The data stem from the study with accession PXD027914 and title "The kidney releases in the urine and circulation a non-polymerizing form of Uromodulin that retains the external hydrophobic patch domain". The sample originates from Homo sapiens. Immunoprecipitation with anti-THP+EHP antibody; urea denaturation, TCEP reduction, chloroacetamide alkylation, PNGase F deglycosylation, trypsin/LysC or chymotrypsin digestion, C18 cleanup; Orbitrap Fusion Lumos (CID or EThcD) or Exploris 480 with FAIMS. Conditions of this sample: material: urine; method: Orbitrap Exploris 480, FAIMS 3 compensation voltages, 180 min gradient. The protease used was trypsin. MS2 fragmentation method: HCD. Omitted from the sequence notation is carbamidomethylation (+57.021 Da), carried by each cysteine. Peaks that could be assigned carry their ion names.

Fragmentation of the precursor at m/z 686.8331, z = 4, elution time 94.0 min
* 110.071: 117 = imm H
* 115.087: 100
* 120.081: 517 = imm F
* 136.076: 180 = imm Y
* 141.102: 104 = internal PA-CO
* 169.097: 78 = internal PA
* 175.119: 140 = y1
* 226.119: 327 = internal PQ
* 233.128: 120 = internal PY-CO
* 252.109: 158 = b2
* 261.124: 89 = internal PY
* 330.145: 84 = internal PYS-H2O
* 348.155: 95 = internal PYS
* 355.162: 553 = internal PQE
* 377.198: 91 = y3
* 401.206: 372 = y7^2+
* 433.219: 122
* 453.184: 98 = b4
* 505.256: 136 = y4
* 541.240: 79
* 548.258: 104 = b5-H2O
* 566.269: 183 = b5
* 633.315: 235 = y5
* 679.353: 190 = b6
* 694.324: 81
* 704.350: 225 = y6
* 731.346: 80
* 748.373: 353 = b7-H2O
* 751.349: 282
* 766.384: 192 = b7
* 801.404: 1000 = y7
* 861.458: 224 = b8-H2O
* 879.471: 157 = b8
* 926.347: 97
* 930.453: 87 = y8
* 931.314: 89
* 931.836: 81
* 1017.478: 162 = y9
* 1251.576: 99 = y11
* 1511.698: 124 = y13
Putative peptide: NHNSLLSLPQEPYSFSEPAQQAMR - very strong, 99%
PTMs: none | Precursor error: +0.3 ppm | Backbone bonds with an ion: 16 of 23 | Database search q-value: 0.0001 | Species: Homo sapiens | Stretches of unproven order: N1-H2, N3-S4, P9-E11, P12-Y13, S14-F15, A22-M23